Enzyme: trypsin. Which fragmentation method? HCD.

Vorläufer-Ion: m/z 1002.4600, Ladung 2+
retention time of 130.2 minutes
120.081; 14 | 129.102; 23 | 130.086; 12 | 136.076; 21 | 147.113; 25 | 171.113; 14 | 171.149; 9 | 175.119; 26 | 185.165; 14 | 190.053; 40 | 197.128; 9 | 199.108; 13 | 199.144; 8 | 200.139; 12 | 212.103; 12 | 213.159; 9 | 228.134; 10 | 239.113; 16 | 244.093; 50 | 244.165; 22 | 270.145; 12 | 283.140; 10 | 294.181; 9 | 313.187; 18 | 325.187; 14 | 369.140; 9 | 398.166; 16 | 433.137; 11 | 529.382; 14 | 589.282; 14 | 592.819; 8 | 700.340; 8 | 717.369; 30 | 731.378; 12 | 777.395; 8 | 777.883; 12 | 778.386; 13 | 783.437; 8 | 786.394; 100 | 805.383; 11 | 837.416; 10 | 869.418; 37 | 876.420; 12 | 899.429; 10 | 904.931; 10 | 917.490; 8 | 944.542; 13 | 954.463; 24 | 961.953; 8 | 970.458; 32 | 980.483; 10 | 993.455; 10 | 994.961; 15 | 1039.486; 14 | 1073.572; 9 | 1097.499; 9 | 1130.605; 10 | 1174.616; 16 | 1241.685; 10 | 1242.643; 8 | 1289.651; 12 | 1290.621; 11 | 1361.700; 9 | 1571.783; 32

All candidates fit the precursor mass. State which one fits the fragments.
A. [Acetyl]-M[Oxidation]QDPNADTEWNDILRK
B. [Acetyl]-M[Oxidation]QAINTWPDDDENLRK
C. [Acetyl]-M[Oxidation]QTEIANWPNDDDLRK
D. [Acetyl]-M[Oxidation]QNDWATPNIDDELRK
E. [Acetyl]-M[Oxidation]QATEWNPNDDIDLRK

Which one? A, [Acetyl]-M[Oxidation]QDPNADTEWNDILRK. b and y ions matched in the spectrum: 10 for A, 2 for B, 2 for C, 2 for D and 2 for E.

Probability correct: 0.99
Assigned peaks:
mz,ion
129.102,y(1)-H2O+
130.086,y(1)-NH3+
147.113,y(1)+
190.053,b(1)+
283.140,int PNA
369.140,b(3)-CH4SO+
398.166,int DPNA
433.137,b(3)+
529.382,y(4)+
777.395,y(13)-H2O++
777.883,y(13)-NH3++
778.386,y(13)-NH3++ isotope
786.394,y(13)++
899.429,y(15)-NH3++
944.542,y(7)+
970.458,precursor-CH4SO++
993.455,precursor-H2O++
1073.572,y(8)+
1174.616,y(9)+
1289.651,y(10)+
1571.783,y(13)+